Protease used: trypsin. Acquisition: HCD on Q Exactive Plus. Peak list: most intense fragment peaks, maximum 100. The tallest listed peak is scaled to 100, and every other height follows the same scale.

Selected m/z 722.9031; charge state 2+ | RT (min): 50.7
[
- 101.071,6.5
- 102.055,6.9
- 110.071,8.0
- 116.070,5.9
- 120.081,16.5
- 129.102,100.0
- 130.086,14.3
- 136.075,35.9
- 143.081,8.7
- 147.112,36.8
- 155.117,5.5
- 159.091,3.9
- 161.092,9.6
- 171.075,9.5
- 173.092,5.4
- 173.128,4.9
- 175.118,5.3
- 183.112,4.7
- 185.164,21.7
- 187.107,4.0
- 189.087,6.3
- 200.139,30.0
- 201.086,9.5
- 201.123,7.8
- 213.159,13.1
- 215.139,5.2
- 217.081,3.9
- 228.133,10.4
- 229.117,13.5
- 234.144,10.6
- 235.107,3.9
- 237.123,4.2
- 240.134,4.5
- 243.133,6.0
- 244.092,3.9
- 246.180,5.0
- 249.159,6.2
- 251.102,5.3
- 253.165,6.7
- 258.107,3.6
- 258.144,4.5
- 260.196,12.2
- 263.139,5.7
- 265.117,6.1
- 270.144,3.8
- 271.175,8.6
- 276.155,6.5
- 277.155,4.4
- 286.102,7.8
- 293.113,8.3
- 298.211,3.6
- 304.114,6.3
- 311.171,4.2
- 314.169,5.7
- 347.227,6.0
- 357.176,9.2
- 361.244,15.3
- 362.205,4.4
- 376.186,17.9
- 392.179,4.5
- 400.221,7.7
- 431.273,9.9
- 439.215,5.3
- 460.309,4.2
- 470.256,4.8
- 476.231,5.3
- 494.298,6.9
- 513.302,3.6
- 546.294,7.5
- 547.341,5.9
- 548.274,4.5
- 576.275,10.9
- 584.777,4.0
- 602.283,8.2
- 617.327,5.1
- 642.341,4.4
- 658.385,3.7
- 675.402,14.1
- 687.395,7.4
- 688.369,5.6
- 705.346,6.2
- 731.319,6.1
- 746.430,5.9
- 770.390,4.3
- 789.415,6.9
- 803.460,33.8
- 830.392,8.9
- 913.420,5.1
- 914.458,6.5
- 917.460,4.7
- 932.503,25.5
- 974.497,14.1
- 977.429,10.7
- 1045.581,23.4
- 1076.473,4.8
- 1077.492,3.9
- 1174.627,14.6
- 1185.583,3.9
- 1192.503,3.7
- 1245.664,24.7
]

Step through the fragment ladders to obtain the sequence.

Taking the precursor at m/z 722.9031 with its charge of 2+, we get a neutral mass of 1443.792 Da.

y-ion ladder, read starting at the C-terminus, from H2O plus a proton (19.018):
y1 147.112: +128.094 = K
y2 260.196: +113.084 = L/I
y3 347.227: +87.031 = S
y5 547.341: +200.114 = a gap consistent with L/I + S, or T + V
y ion 675.402: +128.061 = a gap consistent with Q, or A + G
y ion 746.430: +71.028 = A
y ion 803.460: +57.030 = G
y ion 932.503: +129.043 = E
y ion 1045.581: +113.078 = L/I
y ion 1174.627: +129.046 = maybe E
y ion 1245.664: +71.037 = A
MH+ - last y ion: 199.13 = a gap consistent with A + K

b series, N-terminal residue first, counted from a proton (1.007):
b2 200.139: +199.132 = a gap consistent with A + K
b3 271.175: +71.036 = A
b4 400.221: +129.046 = maybe E
b5 513.302: +113.081 = L/I
b6 642.341: +129.039 = E

Together the steps give (199.132 Da)A(129.046 Da)LEGA(128.061 Da)(200.114 Da)SLK, with each open stretch written as its mass. I and L are not distinguished.

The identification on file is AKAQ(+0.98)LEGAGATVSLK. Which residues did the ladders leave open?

199.132: AK, 199.132 by calculation
129.046: Q(+0.98), 129.043 by calculation
128.061: GA, 128.059 by calculation
200.114: TV, 200.116 by calculation
Peptide mass: 1443.793 Da (calculated).

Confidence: high
Peak identities:
102.055 immonium E
129.102 y1-H2O
130.086 y1-NH3
147.112 y1
183.112 b2-NH3
200.139 b2
253.165 b3-H2O
258.107 EGA internal
260.196 y2
271.175 b3
314.169 AQ(+0.98)L internal
347.227 y3
400.221 b4
513.302 b5
547.341 y5
642.341 b6
675.402 y7
746.430 y8
803.460 y9
932.503 y10
1045.581 y11
1174.627 y12
1245.664 y13